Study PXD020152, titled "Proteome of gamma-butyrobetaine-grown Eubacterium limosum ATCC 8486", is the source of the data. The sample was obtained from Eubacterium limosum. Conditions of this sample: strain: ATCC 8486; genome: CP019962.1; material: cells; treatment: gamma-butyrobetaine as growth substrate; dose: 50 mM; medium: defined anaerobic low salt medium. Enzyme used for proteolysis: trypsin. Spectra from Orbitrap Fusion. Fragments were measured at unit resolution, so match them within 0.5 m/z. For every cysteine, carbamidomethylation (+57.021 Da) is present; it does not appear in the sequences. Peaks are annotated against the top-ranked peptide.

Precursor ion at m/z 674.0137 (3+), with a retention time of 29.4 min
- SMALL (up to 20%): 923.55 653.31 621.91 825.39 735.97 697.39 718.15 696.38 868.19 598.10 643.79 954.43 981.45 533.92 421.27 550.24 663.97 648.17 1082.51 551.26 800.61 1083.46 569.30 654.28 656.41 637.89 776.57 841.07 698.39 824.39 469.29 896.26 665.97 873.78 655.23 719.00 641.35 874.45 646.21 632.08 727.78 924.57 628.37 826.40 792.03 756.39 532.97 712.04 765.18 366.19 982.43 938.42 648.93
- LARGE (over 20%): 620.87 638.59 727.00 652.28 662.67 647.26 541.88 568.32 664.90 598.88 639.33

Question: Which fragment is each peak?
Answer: 421.27 = y3 +FVR, 550.24 = y4 +E, 697.39 = y5 +F, 825.39 = y6 +Q, 954.43 = y7 +E, 1082.51 = y8 +Q, 541.88 = y8++, 598.88 = y9++ +N, 727.00 = y11++ +QQ, 776.57 = y12++ +V, 469.29 = b4, 568.32 = b5 +V, 696.38 = b6 +Q, 824.39 = b7 +Q, 938.42 = b8 +N, 533.92 = b9++ +Q, 735.97 = b12++ +EQF, 800.61 = b13++ +E, 923.55 = b15++ +FV, 662.67 = y10++ or b11++, 569.30 = b5 isotope, 698.39 = y5 isotope, 826.40 = y6 isotope

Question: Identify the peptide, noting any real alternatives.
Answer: LVQQVQQNQEQFEFVR
Conf.: very strong
Also possible: none

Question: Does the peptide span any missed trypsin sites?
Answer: Count: 0.

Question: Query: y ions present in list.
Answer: y3, y4, y5, y6, y7, y8, y9, y11 and y12.